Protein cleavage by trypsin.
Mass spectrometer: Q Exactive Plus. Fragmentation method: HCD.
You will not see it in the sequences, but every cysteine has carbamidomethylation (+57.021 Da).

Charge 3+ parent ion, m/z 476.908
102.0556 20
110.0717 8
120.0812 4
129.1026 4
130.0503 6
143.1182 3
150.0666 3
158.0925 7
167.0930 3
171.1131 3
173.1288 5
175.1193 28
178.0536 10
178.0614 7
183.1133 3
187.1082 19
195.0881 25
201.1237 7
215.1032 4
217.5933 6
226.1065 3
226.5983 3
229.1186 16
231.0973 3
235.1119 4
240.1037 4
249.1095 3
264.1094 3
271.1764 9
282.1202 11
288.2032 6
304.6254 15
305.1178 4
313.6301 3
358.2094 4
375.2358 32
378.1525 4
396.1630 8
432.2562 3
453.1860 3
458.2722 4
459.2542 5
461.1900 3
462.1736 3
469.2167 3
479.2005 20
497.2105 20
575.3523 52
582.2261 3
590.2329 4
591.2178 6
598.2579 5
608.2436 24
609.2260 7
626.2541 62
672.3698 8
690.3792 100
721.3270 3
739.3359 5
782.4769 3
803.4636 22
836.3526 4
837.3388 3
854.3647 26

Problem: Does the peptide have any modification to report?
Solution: No modification to report.

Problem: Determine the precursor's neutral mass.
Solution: It is 1427.702 Da, since (m/z − 1.00728) × 3 gives that value.

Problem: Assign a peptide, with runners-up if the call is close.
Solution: GHSNTEIDVTSLR (firm)

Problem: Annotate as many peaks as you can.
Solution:
  175.1193 y1+ +R
  288.2032 y2+ +L
  375.2358 y3+ +S
  575.3523 y5+ +VT
  690.3792 y6+ +D
  803.4636 y7+ +I
  195.0881 b2+ +GH
  282.1202 b3+ +S
  396.1630 b4+ +N
  497.2105 b5+ +T
  249.1095 b5++
  626.2541 b6+ +E
  313.6301 b6++
  739.3359 b7+ +I
  854.3647 b8+ +D
  158.0925 y1-NH3+
  271.1764 y2-NH3+
  358.2094 y3-NH3+
  458.2722 y4-H2O+
  459.2542 y4-NH3+
  672.3698 y6-H2O+
  264.1094 b3-H2O+
  378.1525 b4-H2O+
  479.2005 b5-H2O+
  240.1037 b5-H2O++
  608.2436 b6-H2O+
  609.2260 b6-NH3+
  304.6254 b6-H2O++
  305.1178 b6-NH3++
  721.3270 b7-H2O+
  836.3526 b8-H2O+
  837.3388 b8-NH3+
  167.0930 a2+
  469.2167 a5+
  598.2579 a6+
  173.1288 internal VT-CO
  183.1133 internal VT-H2O
  187.1082 internal DV-CO
  201.1237 internal VT
  215.1032 internal DV
  229.1186 internal ID
  231.0973 internal TE
  102.0556 imm. E
  110.0717 imm. H